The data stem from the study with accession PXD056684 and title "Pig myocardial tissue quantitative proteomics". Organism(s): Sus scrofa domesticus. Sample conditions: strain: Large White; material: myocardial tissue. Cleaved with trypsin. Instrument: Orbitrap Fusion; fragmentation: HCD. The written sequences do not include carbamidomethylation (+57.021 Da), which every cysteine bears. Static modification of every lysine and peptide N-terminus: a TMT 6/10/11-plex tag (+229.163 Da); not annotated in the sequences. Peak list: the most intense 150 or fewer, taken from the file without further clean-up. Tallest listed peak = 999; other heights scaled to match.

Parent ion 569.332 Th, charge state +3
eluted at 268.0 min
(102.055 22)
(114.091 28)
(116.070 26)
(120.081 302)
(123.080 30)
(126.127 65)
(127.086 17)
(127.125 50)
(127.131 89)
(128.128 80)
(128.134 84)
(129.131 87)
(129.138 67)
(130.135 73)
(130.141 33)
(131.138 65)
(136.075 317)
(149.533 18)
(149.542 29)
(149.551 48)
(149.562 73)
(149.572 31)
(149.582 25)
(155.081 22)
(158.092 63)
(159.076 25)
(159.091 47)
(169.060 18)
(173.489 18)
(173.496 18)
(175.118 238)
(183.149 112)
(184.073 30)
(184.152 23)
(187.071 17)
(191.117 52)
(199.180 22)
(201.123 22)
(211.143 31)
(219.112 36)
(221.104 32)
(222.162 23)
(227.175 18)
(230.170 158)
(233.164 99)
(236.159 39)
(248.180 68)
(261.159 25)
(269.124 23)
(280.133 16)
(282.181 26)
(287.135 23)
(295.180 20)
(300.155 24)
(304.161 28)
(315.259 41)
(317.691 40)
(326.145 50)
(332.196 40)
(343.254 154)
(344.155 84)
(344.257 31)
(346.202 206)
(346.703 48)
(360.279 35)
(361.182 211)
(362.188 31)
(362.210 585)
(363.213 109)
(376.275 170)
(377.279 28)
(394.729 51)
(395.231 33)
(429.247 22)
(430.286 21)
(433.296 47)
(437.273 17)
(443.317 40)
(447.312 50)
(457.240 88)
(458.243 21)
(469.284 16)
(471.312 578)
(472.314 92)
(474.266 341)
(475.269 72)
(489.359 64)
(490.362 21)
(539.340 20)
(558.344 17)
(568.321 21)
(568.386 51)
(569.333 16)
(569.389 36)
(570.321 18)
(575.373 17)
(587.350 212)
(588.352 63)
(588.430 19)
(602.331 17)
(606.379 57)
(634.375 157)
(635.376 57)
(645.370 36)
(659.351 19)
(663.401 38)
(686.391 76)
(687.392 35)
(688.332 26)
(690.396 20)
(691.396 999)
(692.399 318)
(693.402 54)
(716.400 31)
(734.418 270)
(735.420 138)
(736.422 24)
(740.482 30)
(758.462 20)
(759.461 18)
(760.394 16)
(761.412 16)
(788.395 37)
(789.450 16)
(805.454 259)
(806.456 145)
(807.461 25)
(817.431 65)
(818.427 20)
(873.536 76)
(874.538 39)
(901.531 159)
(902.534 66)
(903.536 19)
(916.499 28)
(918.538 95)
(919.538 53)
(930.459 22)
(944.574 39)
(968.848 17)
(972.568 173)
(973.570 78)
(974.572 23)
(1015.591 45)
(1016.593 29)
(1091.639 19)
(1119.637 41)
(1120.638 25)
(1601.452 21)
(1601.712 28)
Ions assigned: y1 at 175.118 | y2 at 304.161 | y3 at 361.182 | y4 at 474.266 | y5 at 587.350 | y6 at 734.418 | y7 at 805.454 | y8 at 918.538 | y9 at 1015.591 | b1 at 343.254 | b2 at 471.312 | b3 at 634.375 | b4 at 691.396 | b6 at 901.531 | b7 at 972.568 | b8 at 1119.637 | y1-NH3 at 158.092 | y2-NH3 at 287.135 | y3-NH3 at 344.155 | y4-NH3 at 457.240 | y6-H2O at 716.400 | a1 at 315.259 | a2 at 443.317 | a3 at 606.379 | a4 at 663.401 | a6 at 873.536 | a7 at 944.574 | a8 at 1091.639 | precursor³⁺ at 569.333 | int(GP-CO) at 127.086 | int(GP) at 155.081 | int(GE-CO) at 159.076 | int(GE-H2O) at 169.060 | int(PL-CO) at 183.149 | int(GE) at 187.071 | int(AF-CO) at 191.117 | int(IL-CO) at 199.180 | int(PL) at 211.143 | int(AF) at 219.112 | int(IL) at 227.175 | int(FI-CO) at 233.164 | int(FI) at 261.159 | int(PLA) at 282.181 | int(LGE) at 300.155 | int(LAF) at 332.196 | int(PLAF) at 429.247 | Imm-E at 102.055 | Imm-F at 120.081 | Imm-Y at 136.075 | tag ion at 230.170 | reporter ion at 126.127 | reporter ion at 127.125 | reporter ion at 127.131 | reporter ion at 128.128 | reporter ion at 128.134 | reporter ion at 129.131 | reporter ion at 129.138 | reporter ion at 130.135 | reporter ion at 130.141 | reporter ion at 131.138 | int(PL-CO) 13C at 184.152 | b1 13C at 344.257 | y3 13C at 362.188 | y4-NH3 13C at 458.243 | b2 13C at 472.314 | y4 13C at 475.269 | y5 13C at 588.352 | b3 13C at 635.376 | b4 13C at 692.399 | b4 13C2 at 693.402 | y6 13C at 735.420 | y6 13C2 at 736.422 | y7 13C at 806.456 | y7 13C2 at 807.461 | a6 13C at 874.538 | b6 13C at 902.534 | b6 13C2 at 903.536 | y8 13C at 919.538 | b7 13C at 973.570 | b7 13C2 at 974.572 | y9 13C at 1016.593 | b8 13C at 1120.638
Likeliest peptide: LQYGPLAFILGER (99%)
Modified residues: only the fixed ones; Calculated monoisotopic mass: 1704.9766 Da; Bond coverage: 12 of 12; Order not fixed by the main ion series: none